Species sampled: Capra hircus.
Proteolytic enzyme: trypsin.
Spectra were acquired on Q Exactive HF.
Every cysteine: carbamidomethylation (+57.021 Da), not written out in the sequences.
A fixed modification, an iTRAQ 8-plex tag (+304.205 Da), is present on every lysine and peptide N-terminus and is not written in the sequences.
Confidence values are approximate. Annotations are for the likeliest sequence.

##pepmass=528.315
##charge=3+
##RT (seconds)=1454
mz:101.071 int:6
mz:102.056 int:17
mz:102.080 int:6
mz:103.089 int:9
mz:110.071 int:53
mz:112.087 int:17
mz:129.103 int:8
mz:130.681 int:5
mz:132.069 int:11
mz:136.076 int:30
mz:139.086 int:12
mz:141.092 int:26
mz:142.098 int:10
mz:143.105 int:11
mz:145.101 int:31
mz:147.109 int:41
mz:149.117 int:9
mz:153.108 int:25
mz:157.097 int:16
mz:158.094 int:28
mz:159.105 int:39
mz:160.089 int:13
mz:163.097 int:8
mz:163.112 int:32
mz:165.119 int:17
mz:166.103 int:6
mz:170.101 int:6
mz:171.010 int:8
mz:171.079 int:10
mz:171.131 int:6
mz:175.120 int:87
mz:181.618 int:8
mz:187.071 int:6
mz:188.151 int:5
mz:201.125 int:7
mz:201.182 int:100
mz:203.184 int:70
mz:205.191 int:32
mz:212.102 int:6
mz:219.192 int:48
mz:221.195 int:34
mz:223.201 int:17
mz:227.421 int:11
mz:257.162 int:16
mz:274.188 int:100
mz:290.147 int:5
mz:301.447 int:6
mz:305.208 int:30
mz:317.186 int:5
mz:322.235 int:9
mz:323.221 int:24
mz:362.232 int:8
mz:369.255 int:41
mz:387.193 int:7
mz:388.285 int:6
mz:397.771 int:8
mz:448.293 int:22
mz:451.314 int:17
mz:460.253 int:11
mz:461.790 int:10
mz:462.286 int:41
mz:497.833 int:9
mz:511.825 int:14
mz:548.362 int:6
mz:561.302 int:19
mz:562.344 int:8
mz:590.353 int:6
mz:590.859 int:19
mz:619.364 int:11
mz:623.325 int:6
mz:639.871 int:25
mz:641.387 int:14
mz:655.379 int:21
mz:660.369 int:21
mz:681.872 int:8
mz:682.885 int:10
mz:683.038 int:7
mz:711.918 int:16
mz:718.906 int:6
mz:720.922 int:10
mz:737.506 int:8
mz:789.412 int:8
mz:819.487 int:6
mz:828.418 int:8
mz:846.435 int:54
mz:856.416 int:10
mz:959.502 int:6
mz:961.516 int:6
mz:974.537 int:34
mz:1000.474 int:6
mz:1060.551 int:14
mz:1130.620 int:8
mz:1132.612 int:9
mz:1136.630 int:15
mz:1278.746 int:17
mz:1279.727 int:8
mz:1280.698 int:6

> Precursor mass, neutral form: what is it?
1581.923 Da; that is (m/z − 1.00728) times 3.

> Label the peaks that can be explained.
175.120 [y(1) +R]; 274.188 [y(2) +V]; 460.253 [y(4) +GE]; 561.302 [y(5) +T]; 660.369 [y(6) +V]; 789.412 [y(7) +E]; 846.435 [y(8) +G]; 737.506 [b(1) +K]; 369.255 [b(1) 2+]; 397.771 [b(2) 2+ +G]; 462.286 [b(3) 2+ +E]; 511.825 [b(4) 2+ +V]; 562.344 [b(5) 2+ +T]; 590.859 [b(6) 2+ +G]; 655.379 [b(7) 2+ +E]; 158.094 [y(1)-NH3]; 257.162 [y(2)-NH3]; 828.418 [y(8)-H2O]; 102.056 [Imm-E]; 112.087 [Imm-R-NH3]

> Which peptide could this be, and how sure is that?
KGEVTGEVR (prob. 99%)

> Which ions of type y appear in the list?
y1, y2, y4, y5, y6, y7 and y8.

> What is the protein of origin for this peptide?
Filamin A (FLNA, A0A452E7C9), residues 1801 to 1809 (other genes whose proteins hold it: 1).

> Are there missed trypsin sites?
Missed after K1; count 1.